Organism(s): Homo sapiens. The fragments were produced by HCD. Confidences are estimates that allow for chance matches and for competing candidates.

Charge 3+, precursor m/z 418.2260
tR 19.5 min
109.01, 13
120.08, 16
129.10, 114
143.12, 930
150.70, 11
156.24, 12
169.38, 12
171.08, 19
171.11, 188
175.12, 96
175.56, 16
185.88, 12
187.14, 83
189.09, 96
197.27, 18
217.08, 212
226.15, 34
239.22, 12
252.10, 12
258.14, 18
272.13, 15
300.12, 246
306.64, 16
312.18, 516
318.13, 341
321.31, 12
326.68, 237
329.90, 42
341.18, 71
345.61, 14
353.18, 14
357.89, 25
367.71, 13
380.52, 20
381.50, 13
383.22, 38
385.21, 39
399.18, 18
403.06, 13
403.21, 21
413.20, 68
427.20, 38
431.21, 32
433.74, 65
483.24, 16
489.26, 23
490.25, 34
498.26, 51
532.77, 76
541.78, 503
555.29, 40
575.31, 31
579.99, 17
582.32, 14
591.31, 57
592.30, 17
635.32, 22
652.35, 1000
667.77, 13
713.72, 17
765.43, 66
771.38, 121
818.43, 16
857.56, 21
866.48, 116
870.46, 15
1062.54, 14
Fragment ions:
y1: 175.12
y2: 312.18
y3: 427.20
y4: 555.29
y5: 652.35
y5^2: 326.68
y6: 765.43
y6^2: 383.22
y7: 866.48
y7^2: 433.74
y8^2: 498.26
y9^2: 541.78
y10^2: 591.31
b2: 171.11
b3: 258.14
y5-17: 635.32
y8-18^2: 489.26
y9-18^2: 532.77
a2: 143.12
internal SE-28: 189.09
internal SE: 217.08
internal PK: 226.15
internal SET-18: 300.12
internal SET: 318.13
internal PKD: 341.18
internal SETI: 431.21
Peptide matches: {"AVSETIPKDHR": "99%"}
PTMs: none | Chemical formula: C53H89N17O18 | Precursor error: -0.8 ppm | Protein: Xaa-Pro aminopeptidase 1 (XPNPEP1, Q9NQW7) | Order taken from the database: none